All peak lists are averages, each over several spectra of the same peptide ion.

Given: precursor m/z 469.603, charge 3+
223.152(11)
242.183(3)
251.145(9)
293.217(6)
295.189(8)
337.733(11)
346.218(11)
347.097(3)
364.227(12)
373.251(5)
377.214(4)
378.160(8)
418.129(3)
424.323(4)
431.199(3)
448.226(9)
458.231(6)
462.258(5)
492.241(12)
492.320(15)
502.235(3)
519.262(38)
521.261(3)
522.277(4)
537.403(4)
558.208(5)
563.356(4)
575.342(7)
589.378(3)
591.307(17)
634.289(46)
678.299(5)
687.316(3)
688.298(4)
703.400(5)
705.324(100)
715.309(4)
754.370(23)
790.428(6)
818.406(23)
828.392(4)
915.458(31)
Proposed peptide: HILKPIADAC(+57.02)IR (very high)
PTMs: carbamidomethylation on C10
Theoretical neutral mass: 1405.7864 Da
Explained intensity: 71%
Cleavages seen: 8 of 11
Peak identities:
448.226	y3
519.262	y4
634.289	y5
705.324	y6
818.406	y7
915.458	y8
458.231	y8^2
522.277	y9^2
251.145	b2
364.227	b3
492.320	b4
589.378	b5
295.189	b5^2
431.199	y3-NH3
502.235	y4-NH3
687.316	y6-H2O
688.298	y6-NH3
346.218	b3-H2O
223.152	a2
242.183	int LK
347.097	int DAC(+57.02)
418.129	int ADAC(+57.02)

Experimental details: Taxonomy: Zea mays. Ions fragmented via CID.